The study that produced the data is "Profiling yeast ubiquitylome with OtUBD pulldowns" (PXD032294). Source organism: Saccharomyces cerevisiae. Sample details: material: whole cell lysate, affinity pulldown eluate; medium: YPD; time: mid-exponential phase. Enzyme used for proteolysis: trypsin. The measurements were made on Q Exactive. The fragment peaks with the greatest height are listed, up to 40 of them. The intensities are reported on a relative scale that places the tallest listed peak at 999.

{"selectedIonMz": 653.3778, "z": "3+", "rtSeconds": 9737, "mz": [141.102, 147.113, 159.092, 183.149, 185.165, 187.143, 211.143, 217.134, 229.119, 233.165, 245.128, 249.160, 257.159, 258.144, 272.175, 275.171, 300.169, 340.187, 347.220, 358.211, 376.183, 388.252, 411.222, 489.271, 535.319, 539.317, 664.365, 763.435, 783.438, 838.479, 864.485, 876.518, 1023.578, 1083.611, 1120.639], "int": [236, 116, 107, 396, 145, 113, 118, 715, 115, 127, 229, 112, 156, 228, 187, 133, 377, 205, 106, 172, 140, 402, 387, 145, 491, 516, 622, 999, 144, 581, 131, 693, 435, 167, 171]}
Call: LWKPIEAPFLVEFLQK (prob. 99%)
Modified residues: none
Bonds covered: 10 of 15
Source protein: KH domain-containing protein YLL032C (YLL032C, Q07834)
Protein positions: 27-42
Neutral mass: 1957.112 Da
Residues the ladder does not order: L1-W2, K3-A7
Identified fragments: 147.113 is y1+; 159.092 is imm. W; 183.149 is internal PI-CO; 211.143 is internal PI; 217.134 is internal PF-CO; 229.119 is internal VE; 245.128 is internal PF; 257.159 is y2-H2O+; 258.144 is y2-NH3+; 272.175 is a2+; 275.171 is y2+; 300.169 is b2+; 340.187 is internal PIE; 358.211 is internal PFL; 388.252 is y3+; 411.222 is internal PIEA; 489.271 is internal FLVE; 535.319 is y4+; 664.365 is y5+; 763.435 is y6+; 838.479 is b7+; 876.518 is y7+; 1023.578 is y8+; 1120.639 is y9+